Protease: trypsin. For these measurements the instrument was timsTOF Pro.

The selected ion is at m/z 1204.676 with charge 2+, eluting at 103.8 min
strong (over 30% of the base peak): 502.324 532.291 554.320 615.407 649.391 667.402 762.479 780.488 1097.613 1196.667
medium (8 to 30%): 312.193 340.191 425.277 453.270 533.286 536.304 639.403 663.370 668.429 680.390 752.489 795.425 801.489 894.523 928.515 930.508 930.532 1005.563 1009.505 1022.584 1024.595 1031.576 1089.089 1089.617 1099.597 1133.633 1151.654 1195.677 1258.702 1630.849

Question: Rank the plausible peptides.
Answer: TLPLELINQQNLTEWIEILK
Match confidence: 99%
Next best: none in contention

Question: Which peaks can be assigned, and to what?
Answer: b3 312.19 | b4 425.28 | int(LPLE) 453.27 | y4 502.32 | b5-H2O 536.30 | b5 554.32 | y5 615.41 | b6-H2O 649.39 | b6 667.40 | a7 752.49 | b7-H2O 762.48 | b7 780.49 | y6 801.49 | b8 894.52 | y7 930.53 | b9-NH3 1005.56 | b9 1022.58 | y8 1031.58 | y18-NH3++ 1089.09 | y18++ 1097.61 | b10-NH3 1133.63 | precursor-H2O++ 1195.68 | y10 1258.70

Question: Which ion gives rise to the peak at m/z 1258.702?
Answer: The annotation at m/z 1258.702 is y10, which stands for the last 10 residues (NLTEWIEILK), charge 1+.